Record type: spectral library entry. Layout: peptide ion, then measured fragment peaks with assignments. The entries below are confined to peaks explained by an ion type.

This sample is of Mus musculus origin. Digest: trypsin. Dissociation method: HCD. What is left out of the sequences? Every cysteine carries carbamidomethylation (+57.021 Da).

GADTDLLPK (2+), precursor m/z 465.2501
70.07	471	imm P
74.06	72	imm T
84.08	234	imm K-NH3
86.10	999	imm L/I
101.07	346	a2
129.07	302	b2
129.10	412	y1-H2O
130.09	153	y1-NH3
147.11	293	y1
226.15	61	y2-H2O
244.09	62	b3
244.16	454	y2
332.11	60	int(DTD)
357.25	67	y3
Match confidence: confident

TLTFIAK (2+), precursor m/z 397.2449
74.06	128	a1
84.08	191	imm K-NH3
86.10	973	imm L/I
120.08	490	imm F
129.10	308	y1-H2O
130.09	139	y1-NH3
147.11	230	y1
187.14	999	a2
201.12	68	y2-NH3
215.14	167	b2
218.15	168	y2
331.23	67	y3
362.21	53	int(LTF)
478.30	40	y4
579.35	132	y5
Match confidence: confident

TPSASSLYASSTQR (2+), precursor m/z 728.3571
136.08	127	imm Y
159.08	119	int(SA)
171.11	474	a2
175.12	772	y1
185.09	148	int(PS)
199.11	539	b2
201.12	177	int(SL)
238.12	174	int(PSA-H2O)
256.13	164	int(PSA)
268.13	279	b3-H2O
286.14	224	b3
339.17	271	b4-H2O
343.16	157	int(PSAS)
357.18	240	b4
444.21	185	b5
491.25	138	y4
513.23	120	b6-H2O
578.29	410	y5
626.31	151	b7-H2O
649.33	735	y6
677.83	318	y13²⁺
719.35	252	precursor-H2O²⁺
719.85	267	precursor-NH3²⁺
812.39	999	y7
925.48	483	y8
1012.50	629	y9
1099.53	872	y10
1170.57	355	y11
1257.61	438	y12
Match confidence: confident